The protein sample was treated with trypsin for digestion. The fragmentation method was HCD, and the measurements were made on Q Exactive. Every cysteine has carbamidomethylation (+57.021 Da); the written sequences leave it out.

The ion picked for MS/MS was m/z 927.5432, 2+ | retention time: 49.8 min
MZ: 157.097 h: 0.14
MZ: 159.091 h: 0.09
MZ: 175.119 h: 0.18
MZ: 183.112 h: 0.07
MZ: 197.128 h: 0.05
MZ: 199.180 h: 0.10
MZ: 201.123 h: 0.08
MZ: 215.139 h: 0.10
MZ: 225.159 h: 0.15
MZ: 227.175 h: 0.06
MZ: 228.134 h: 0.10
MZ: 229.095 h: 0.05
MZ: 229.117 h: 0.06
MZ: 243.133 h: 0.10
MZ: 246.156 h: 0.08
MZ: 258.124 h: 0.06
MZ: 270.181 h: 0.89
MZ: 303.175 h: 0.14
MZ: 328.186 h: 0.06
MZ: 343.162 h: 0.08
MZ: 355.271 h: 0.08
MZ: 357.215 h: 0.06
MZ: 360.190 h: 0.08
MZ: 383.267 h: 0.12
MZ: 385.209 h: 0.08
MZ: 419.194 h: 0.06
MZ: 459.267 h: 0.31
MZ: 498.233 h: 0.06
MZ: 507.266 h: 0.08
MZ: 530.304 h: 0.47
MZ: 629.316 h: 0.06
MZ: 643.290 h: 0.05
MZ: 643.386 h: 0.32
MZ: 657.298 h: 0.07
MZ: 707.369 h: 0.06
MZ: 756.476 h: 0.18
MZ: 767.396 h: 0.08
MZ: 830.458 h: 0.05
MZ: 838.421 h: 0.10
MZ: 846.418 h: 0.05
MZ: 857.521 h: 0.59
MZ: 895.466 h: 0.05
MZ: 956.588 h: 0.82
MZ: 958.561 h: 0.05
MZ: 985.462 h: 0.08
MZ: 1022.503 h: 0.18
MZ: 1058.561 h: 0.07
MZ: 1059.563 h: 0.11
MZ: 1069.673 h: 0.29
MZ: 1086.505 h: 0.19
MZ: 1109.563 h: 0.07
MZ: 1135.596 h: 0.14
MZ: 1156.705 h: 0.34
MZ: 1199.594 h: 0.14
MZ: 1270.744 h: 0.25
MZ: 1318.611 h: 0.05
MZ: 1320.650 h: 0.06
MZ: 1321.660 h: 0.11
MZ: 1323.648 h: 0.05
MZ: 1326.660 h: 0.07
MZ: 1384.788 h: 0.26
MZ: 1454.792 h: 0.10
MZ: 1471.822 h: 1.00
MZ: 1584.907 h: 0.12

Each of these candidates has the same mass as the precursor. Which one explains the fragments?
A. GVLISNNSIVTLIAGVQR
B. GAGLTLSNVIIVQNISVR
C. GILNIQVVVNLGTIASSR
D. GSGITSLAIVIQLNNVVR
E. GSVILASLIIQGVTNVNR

A; GVLISNNSIVTLIAGVQR.

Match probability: 0.99
Peaks accounted for:
175.119 y1
303.175 y2
459.267 y4
530.304 y5
643.386 y6
756.476 y7
857.521 y8
956.588 y9
1069.673 y10
1156.705 y11
1270.744 y12
1384.788 y13
1471.822 y14
1584.907 y15
157.097 b2
270.181 b3
383.267 b4
1454.792 y14-NH3
355.271 a4
183.112 internal IS-H2O
197.128 internal TL-H2O
199.180 internal LI-CO
201.123 internal IS
215.139 internal TL
227.175 internal LI
228.134 internal VQ
229.095 internal NN